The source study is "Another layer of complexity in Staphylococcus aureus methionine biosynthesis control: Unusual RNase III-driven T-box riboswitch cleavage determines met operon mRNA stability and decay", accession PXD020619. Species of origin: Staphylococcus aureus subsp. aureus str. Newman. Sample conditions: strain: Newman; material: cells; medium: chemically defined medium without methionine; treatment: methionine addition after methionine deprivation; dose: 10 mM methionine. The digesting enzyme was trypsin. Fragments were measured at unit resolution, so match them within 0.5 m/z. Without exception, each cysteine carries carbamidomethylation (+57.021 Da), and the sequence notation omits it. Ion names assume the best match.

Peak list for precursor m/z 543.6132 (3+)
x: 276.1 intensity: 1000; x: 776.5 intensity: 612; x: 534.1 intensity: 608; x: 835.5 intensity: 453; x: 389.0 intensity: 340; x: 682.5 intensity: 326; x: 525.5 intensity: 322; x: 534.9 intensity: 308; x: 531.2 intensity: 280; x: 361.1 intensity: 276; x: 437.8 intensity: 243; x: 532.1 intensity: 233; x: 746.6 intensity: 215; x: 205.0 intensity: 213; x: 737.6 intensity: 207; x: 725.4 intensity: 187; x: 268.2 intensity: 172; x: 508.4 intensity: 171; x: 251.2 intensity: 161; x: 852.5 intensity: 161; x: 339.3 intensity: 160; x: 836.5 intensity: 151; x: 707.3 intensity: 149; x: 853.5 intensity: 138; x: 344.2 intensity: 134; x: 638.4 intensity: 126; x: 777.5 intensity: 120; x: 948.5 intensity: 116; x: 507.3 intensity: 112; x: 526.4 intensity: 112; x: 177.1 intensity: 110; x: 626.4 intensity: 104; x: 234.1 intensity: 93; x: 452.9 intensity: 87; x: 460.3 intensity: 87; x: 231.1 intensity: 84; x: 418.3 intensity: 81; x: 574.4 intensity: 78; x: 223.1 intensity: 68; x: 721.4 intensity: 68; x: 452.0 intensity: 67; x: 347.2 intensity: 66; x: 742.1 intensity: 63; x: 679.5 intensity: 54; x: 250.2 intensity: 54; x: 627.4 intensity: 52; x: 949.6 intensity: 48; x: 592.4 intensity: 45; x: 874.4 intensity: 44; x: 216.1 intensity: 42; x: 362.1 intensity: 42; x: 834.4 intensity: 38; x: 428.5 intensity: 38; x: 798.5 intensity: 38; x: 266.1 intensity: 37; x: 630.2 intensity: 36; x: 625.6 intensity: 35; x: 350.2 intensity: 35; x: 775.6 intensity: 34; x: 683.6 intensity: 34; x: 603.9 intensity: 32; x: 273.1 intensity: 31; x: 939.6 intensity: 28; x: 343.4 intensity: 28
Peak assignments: 266.1 b2, 389.0 y8(2+), 452.9 y9(2+), 507.3 b4, 574.4 y6-18, 592.4 y6, 638.4 b5, 679.5 y7, 682.5 y13(2+), 725.4 b6, 737.6 y14-18(2+), 742.1 b14(2+), 746.6 y14(2+), 776.5 y8, 777.5 y8 M+1, 835.5 b7-18, 836.5 b7-18 M+1
Leading candidate: HQLQMSKPSMSAGVK - 0.99
Mods: none
Precursor mass error: +0.2 ppm
Bond coverage: 9 of 14
Protein: HTH-type transcriptional regulator (NWMN_2511, A0A0H3KAS2)
Residues: 55-69